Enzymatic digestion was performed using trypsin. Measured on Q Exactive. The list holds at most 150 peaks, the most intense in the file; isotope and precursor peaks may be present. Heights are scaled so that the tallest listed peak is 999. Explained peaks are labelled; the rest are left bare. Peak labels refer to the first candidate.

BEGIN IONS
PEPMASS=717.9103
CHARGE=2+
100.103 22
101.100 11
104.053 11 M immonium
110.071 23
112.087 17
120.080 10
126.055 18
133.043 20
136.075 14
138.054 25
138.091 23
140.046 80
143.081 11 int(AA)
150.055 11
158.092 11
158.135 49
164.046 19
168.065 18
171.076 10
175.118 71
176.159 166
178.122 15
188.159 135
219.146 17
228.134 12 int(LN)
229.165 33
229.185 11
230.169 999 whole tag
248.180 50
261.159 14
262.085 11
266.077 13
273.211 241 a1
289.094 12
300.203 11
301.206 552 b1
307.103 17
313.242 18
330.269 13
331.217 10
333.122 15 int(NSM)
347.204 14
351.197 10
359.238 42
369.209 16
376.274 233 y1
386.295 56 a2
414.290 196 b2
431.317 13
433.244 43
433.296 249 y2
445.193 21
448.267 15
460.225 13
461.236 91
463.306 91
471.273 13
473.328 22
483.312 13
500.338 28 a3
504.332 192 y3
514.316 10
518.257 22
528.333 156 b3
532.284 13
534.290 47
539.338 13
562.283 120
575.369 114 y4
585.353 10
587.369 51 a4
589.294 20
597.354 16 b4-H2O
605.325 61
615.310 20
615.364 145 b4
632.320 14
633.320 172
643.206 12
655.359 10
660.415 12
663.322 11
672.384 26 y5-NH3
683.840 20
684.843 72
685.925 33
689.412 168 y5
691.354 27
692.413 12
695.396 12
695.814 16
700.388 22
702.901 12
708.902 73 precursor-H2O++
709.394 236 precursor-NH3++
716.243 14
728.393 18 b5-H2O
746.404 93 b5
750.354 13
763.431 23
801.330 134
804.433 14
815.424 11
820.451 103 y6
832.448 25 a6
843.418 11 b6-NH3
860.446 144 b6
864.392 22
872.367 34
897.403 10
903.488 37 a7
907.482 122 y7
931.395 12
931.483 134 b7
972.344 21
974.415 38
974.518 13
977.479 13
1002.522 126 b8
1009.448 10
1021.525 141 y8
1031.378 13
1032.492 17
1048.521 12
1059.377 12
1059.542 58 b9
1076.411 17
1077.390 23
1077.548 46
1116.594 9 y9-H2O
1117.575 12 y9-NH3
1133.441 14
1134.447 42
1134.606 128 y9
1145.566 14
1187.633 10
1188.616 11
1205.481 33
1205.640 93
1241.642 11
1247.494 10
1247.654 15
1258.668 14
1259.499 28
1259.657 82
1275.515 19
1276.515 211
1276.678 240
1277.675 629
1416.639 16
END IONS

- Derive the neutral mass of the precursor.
  1433.806 Da, the result of (m/z minus 1.00728) times 2.

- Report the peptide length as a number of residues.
  Length: 10 residues.

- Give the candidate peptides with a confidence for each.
  [TMT6plex]-ALNSMNAAGK[TMT6plex] (confidence 0.99)